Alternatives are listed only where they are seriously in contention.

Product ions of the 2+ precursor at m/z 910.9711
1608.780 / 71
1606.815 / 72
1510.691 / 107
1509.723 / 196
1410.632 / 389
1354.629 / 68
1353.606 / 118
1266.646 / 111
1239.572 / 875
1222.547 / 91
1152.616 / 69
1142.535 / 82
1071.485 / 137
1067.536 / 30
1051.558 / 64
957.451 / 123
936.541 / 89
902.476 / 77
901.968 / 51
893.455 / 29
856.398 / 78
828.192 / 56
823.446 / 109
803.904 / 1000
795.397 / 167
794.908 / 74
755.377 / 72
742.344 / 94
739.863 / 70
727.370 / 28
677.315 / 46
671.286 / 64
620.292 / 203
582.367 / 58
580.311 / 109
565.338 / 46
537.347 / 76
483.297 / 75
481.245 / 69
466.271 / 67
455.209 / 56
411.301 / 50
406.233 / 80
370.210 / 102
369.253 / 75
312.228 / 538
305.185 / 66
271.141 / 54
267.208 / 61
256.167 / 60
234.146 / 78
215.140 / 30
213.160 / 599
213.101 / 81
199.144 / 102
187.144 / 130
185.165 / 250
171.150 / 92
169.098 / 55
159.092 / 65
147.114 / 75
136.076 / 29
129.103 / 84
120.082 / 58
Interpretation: TLPGWNTDISNARTFK
Match confidence: 99%
Other possibilities: none in contention
Modified residues: none
Monoisotopic mass: 1819.9217 Da
Explained intensity: 31%
Bonds covered: 8 of 15
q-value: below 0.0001
From protein: Adenylosuccinate synthetase isozyme 2 (Adss2, P46664)
Organism: Mus musculus
Measured neutral mass: 1819.928 Da
Interpreted peaks:
y14++: 803.904
y14-NH3++: 795.397
a2: 187.144
y11: 1266.646
y7: 823.446
y8: 936.541
y1-H2O: 129.103
parent-H2O++ isotope: 902.476
y1: 147.114
y14-H2O++: 794.908
y14: 1606.815
y13++: 755.377
y10: 1152.616
imm(W): 159.092
y9: 1051.558
int(PGWNTD): 671.286
imm(F): 120.082
int(PGWN): 455.209
parent-H2O++: 901.968
b2: 215.140
b10-H2O: 1067.536

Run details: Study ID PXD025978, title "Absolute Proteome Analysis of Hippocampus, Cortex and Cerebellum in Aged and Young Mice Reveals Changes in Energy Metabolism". Origin (species): Mus musculus. Experimental condition: strain: C57BL/10J; extract: SDS lysate, MED FASP LysC and trypsin digest. The digestion used trypsin. The fragmentation method was HCD, and the measurements were made on Q Exactive HF.